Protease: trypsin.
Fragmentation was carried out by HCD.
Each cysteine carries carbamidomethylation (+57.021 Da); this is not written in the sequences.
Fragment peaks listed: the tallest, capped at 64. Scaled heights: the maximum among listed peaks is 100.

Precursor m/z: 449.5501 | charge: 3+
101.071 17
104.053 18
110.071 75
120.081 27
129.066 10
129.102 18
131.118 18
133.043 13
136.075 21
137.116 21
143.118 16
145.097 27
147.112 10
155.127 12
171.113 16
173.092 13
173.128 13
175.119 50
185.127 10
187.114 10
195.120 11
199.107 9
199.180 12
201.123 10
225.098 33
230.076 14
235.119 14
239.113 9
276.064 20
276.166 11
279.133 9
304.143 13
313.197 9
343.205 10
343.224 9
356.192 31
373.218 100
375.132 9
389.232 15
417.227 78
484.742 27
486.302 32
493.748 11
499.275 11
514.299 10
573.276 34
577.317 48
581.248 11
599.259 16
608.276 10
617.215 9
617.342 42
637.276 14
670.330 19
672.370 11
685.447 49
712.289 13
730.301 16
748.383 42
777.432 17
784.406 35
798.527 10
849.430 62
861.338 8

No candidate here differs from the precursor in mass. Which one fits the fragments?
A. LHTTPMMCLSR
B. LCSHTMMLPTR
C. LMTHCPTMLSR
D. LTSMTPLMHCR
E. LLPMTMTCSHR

B, LCSHTMMLPTR.

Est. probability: 99%
Peak annotations: 104.053 [imm. M], 110.071 [imm. H], 133.043 [imm. C(cam)], 171.113 [int. PT-CO], 175.119 [y1], 187.114 [y3(2+)], 199.107 [int. PT], 225.098 [int. SH], 239.113 [int. HT], 276.166 [y2], 356.192 [y3-NH3], 373.218 [y3], 484.742 [y8-H2O(2+)], 486.302 [y4], 493.748 [y8(2+)], 581.248 [b5-H2O], 599.259 [b5], 608.276 [y10-H2O(2+)], 617.342 [y5], 712.289 [b6-H2O], 730.301 [b6], 748.383 [y6], 849.430 [y7], 861.338 [b7]